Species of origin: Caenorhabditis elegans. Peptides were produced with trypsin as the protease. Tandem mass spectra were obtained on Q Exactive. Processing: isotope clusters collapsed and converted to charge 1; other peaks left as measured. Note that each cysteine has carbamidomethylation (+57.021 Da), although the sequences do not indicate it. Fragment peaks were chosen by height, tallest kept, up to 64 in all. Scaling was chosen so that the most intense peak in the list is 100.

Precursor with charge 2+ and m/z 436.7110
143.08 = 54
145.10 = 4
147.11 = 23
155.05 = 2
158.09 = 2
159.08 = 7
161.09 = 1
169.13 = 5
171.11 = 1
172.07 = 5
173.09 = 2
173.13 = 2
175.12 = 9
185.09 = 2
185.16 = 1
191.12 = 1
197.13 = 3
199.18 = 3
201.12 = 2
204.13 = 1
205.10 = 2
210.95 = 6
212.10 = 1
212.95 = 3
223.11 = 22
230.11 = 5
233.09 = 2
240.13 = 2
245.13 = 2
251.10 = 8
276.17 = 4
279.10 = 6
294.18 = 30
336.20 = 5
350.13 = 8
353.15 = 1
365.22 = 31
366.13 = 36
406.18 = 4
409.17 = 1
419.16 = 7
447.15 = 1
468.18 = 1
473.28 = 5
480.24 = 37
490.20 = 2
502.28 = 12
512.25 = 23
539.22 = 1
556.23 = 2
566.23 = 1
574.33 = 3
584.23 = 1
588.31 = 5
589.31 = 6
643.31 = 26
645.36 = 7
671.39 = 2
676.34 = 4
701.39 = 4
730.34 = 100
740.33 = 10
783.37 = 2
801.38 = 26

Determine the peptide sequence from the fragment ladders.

For precursor m/z 436.7110 and charge 2+: neutral mass 871.407 Da.

From a start of water plus a proton (19.018), the y ions read from the C-terminal end:
y1 147.11: +128.09 = K
y2 294.18: +147.07 = F
y3 365.22: +71.04 = A
y4 480.24: +115.02 = D
y5 643.31: +163.07 = Y
y6 730.34: +87.03 = S
y7 801.38: +71.04 = A
What remains between the final y ion and the whole peptide (MH+)? 71.03 = A

Reading from the N-terminal end, the b series starts at a proton (1.007):
b2 143.08: +142.07 = a mass that would fit A + A
b3 230.11: +87.03 = S

The peptide in the match is AASYDAFK, at 871.408 Da by calculation.

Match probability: 99%
Identified fragments: 143.08 [b2], 147.11 [y1], 159.08 [int AS], 212.10 [b3-18], 223.11 [int SY-28], 230.11 [b3], 233.09 [int SY-18], 251.10 [int SY], 276.17 [y2-18], 279.10 [int YD], 294.18 [y2], 350.13 [int YDA], 365.22 [y3], 366.13 [int SYD], 480.24 [y4], 490.20 [b5-18], 643.31 [y5], 730.34 [y6], 783.37 [y7-18], 801.38 [y7]